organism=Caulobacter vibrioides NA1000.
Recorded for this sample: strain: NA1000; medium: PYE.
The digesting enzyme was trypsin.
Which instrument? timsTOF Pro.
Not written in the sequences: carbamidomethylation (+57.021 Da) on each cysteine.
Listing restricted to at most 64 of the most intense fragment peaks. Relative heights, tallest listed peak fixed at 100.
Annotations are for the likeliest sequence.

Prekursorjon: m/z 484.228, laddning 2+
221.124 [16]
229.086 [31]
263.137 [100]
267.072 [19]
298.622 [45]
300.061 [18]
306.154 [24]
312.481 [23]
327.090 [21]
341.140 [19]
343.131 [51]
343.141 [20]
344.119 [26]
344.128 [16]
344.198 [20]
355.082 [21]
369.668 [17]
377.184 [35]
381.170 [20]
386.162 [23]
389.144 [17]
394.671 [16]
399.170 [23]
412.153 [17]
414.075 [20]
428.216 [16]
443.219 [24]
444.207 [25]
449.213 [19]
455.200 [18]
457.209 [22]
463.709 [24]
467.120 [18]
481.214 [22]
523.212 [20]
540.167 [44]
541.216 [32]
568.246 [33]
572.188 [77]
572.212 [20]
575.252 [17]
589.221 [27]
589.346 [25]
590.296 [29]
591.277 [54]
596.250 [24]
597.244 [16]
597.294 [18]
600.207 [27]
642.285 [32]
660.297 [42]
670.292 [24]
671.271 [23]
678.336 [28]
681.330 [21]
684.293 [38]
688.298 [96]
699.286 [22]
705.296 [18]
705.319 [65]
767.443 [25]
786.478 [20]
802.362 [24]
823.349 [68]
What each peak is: -
Best match: no reliable match
Precursor neutral mass: 966.441 Da